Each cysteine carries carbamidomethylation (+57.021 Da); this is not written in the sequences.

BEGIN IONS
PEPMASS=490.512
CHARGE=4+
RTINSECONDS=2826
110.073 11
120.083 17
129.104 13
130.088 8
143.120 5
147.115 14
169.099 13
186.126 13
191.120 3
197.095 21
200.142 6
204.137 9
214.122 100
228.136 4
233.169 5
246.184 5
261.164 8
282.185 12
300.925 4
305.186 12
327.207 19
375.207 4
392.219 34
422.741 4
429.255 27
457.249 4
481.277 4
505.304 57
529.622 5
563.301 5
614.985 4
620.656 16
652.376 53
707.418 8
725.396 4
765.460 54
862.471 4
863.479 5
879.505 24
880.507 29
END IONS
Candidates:
- VGDTHYLELSHGATLAFK: 90%
Mods: none
Chemical formula: C89H135N23O27
Calculated mass: 1957.9898 Da
Intensity explained: 17%
Bonds covered: 7 of 17
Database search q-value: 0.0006
From protein: Threonine synthase (thrC, A0AAW9K2K4)
Location: 95-112
Neutral mass: 1958.019 Da
Matched peaks: 110.07: H immonium | 120.08: F immonium | 129.10: a2 | 130.09: y1-NH3 | 147.12: y1 | 422.74: y8 2+ | 457.25: y9-H2O 2+ | 529.62: y14 3+ | 563.30: y15 3+ | 620.66: y17 3+ | 707.42: y7 | 725.40: y13 2+
Further peaks fit a co-eluting peptide: VNLFISTGK/2 at m/z 489.79, with 204.14: y2 | 214.12: b2 | 305.19: y3 | 327.21: b3 | 392.22: y4 | 505.30: y5 | 652.38: y6 | 765.46: y7 | 879.51: y8

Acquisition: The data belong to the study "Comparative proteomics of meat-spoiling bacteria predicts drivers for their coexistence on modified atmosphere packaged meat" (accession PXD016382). Experimental condition: material: bacterial cells; medium: meat simulation medium; time: exponential growth phase. Digestion was done with trypsin. Spectra were recorded on Q Exactive HF-X using HCD fragmentation.